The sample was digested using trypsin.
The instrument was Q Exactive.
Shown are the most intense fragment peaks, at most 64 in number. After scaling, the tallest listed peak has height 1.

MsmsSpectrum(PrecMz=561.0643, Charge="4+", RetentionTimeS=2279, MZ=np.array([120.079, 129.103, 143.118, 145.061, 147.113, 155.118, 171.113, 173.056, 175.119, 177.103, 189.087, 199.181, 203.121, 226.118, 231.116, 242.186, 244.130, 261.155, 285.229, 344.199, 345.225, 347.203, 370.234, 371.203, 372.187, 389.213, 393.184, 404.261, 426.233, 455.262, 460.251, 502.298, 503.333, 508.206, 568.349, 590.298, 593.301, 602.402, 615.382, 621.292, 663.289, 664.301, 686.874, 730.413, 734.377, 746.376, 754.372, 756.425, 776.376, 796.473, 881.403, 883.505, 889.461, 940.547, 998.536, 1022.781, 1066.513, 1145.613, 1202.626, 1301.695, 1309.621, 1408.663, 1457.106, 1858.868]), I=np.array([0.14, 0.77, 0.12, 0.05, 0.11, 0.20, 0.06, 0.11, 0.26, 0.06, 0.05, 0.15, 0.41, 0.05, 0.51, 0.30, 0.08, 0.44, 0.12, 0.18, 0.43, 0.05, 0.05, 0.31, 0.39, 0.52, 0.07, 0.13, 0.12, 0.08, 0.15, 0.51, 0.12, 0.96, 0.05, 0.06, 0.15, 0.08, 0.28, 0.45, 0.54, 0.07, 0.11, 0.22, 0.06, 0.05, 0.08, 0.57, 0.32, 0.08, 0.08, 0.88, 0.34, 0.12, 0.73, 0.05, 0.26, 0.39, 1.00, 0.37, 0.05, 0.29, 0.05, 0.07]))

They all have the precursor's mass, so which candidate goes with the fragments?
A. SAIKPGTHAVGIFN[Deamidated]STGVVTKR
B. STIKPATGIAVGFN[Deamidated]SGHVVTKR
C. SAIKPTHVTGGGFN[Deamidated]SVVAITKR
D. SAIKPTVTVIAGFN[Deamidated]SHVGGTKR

(B)

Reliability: firm
Matched peaks:
m/z 120.079: imm(F)
m/z 175.119: y1+
m/z 189.087: b2+
m/z 370.234: y6++
m/z 404.261: y3+
m/z 503.333: y4+
m/z 593.301: y11-NH3++
m/z 602.402: y5+
m/z 686.874: y13++
m/z 756.425: b8+
m/z 796.473: y7+
m/z 883.505: y8+
m/z 940.547: b10+
m/z 998.536: y9+
m/z 1145.613: y10+
m/z 1202.626: y11+
m/z 1301.695: y12+